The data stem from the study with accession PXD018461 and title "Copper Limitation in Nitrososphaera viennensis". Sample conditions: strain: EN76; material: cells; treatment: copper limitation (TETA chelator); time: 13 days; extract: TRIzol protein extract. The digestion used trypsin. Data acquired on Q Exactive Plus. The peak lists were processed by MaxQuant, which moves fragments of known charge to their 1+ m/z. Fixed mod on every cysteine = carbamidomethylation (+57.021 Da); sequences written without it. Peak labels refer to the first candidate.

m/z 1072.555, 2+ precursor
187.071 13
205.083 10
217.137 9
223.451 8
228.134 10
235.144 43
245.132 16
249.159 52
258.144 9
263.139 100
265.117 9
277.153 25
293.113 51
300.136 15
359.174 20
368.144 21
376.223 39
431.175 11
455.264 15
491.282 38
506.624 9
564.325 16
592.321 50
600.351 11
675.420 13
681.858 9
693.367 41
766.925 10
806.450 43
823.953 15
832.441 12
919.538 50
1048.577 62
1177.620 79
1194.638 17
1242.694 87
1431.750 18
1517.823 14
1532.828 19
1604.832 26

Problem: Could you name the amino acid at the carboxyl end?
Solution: Glycine, i.e. G.

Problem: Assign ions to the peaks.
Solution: y2-H2O 187.071; y2 205.083; b3 228.134; int NLM 359.174; y3 368.144; b5 455.264; a6 564.325; b6 592.321; b7 693.367; b14(2+) 766.925; b8 806.450; b15(2+) 832.441; b9 919.538; b10 1048.577; b11 1177.620; b14 1532.828

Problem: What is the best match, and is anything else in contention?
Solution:
  AVGNLHTLLEEKNLMIYEG (prob. 99%)